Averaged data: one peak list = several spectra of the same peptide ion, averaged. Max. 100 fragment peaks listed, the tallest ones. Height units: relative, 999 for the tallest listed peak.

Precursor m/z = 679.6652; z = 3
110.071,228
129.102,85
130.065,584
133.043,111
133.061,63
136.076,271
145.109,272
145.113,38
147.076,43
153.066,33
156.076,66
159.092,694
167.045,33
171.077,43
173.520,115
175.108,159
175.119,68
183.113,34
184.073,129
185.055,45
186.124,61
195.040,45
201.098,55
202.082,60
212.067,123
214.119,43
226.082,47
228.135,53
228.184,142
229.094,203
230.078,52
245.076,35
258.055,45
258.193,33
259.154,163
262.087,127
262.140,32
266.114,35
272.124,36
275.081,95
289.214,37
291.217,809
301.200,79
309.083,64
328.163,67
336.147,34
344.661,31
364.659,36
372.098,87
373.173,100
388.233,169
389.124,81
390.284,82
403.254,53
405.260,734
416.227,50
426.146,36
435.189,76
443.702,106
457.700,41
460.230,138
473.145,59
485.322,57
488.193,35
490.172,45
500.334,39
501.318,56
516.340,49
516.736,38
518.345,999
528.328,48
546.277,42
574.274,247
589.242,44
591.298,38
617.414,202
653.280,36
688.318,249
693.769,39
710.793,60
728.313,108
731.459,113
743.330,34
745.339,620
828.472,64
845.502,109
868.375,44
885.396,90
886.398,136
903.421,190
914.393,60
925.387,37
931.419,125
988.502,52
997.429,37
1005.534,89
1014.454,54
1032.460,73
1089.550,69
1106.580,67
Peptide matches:
- [+144.1021]-NSNNNGWTC[+57.0215]NNVLNK[+144.1021]	99%
Molecular formula: C78[13C]6H133N27[15N]2O28S | Theoretical neutral mass: 2035.9738 Da | Intensity explained: 64% | Cleavages seen: 13 of 14
Interpreted peaks:
- 291.217: y1
- 405.260: y2
- 518.345: y3
- 617.414: y4
- 731.459: y5
- 845.502: y6
- 1005.534: y7
- 1106.580: y8
- 259.154: b1
- 460.230: b3
- 574.274: b4
- 688.318: b5
- 745.339: b6
- 931.419: b7
- 1032.460: b8
- 388.233: y2-NH3
- 500.334: y3-H2O
- 501.318: y3-NH3
- 828.472: y6-NH3
- 988.502: y7-NH3
- 1089.550: y8-NH3
- 728.313: b6-NH3
- 914.393: b7-NH3
- 1014.454: b8-H2O
- 546.277: a4
- 903.421: a7
- 184.073: internal SN-H2O
- 186.124: internal NV-CO
- 201.098: internal NN-CO
- 202.082: internal SN
- 214.119: internal NV
- 228.135: internal LN
- 229.094: internal NN
- 262.087: internal TC[+57.0215]
- 275.081: internal C[+57.0215]N
- 328.163: internal NNV
- 389.124: internal C[+57.0215]NN
- 488.193: internal C[+57.0215]NNV
- 490.172: internal TC[+57.0215]NN
- 133.043: imm(C(cam))
- 159.092: imm(W)
- 145.109: tag ion

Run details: The sample was prepared from Plasmodium falciparum. Peptide fragmentation: HCD.